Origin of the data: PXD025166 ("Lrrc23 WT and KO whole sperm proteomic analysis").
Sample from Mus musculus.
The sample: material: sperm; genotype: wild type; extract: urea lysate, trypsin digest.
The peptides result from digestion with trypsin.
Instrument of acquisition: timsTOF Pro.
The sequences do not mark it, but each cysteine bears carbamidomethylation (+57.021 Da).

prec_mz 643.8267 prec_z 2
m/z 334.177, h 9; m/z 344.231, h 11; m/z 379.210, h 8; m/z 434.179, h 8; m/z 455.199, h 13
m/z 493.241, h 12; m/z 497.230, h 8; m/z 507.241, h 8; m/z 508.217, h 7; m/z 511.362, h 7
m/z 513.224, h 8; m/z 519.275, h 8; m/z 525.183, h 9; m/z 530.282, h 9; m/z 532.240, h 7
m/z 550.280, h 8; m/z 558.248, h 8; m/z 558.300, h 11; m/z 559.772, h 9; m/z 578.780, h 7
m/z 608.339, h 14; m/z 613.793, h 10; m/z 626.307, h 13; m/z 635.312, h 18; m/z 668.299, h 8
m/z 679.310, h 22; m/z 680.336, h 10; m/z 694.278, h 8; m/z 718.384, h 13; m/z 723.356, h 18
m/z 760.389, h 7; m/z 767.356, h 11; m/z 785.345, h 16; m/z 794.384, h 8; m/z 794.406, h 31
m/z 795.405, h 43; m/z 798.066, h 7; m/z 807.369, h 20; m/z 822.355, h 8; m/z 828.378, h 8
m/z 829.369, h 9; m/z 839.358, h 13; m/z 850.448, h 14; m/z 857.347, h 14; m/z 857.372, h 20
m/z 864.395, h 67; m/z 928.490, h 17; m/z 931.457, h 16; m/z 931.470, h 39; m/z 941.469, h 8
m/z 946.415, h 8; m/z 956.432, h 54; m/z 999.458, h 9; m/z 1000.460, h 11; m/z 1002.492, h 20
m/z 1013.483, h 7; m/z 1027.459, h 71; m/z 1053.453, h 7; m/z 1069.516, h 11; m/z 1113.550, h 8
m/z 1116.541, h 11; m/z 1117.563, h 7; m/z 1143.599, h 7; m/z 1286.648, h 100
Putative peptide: AVNAHADQGYIK
Assignment confidence: secure
Mods: none
Formula: C56H87N17O18
Cleavages seen: 9 of 11
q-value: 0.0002
Observed mass: 1285.639 Da
Residues whose order the peaks leave open: A1-V2, I11-K12
What each peak is: 334.177 [internal GYI] | 493.241 [y9-NH3^2] | 608.339 [y5] | 635.312 [precursor-NH3^2] | 679.310 [b7] | 723.356 [y6] | 794.406 [y7] | 807.369 [b8] | 864.395 [b9] | 931.457 [y8] | 999.458 [a10] | 1000.460 [a10 iso1] | 1002.492 [y9] | 1027.459 [b10] | 1116.541 [y10] | 1286.648 [precursor]